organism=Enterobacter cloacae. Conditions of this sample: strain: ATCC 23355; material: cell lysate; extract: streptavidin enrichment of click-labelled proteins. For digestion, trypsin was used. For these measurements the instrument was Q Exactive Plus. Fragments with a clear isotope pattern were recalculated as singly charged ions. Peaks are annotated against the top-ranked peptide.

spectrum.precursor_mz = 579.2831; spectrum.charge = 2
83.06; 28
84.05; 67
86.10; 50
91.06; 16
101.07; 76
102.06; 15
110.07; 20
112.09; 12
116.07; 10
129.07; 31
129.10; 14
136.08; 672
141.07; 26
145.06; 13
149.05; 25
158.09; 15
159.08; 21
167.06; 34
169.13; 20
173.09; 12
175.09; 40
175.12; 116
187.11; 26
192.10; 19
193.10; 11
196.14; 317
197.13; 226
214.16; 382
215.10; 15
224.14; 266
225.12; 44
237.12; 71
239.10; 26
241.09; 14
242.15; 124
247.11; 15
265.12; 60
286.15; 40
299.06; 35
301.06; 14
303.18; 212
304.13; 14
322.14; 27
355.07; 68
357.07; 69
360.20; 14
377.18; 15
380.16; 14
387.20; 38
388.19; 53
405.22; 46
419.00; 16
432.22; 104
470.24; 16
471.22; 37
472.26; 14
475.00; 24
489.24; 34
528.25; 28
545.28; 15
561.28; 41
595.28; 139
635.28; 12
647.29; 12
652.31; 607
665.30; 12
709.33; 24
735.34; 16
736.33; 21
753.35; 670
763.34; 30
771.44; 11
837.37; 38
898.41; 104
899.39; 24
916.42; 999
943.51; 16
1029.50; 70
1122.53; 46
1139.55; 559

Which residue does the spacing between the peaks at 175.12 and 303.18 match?
A residue mass of 128.06, that of glutamine (Q), matches the observed gap of 128.06.

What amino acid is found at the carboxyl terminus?
R = arginine.

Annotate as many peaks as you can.
175.12 y1, 303.18 y2, 432.22 y3, 595.28 y4, 652.31 y5, 753.35 y6, 377.18 y6 2+, 916.42 y7, 1029.50 y8, 242.15 b2, 405.22 b3, 158.09 y1-NH3, 286.15 y2-NH3, 635.28 y5-NH3, 735.34 y6-H2O, 736.33 y6-NH3, 898.41 y7-H2O, 899.39 y7-NH3, 224.14 b2-H2O, 225.12 b2-NH3, 387.20 b3-H2O, 388.19 b3-NH3, 489.24 b4-NH3, 545.28 b5-H2O, 709.33 b6-NH3, 101.07 a1, 214.16 a2, 141.07 internal-TG-H2O, 159.08 internal-TG, 237.12 internal-YT-CO, 247.11 internal-YT-H2O, 265.12 internal-YT, 304.13 internal-YTG-H2O, 322.14 internal-YTG, 84.05 immonium E-H2O, 86.10 immonium L/I, 102.06 immonium E, 112.09 immonium R-NH3, 136.08 immonium Y

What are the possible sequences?
QLYTGYEQR
Reliability: firm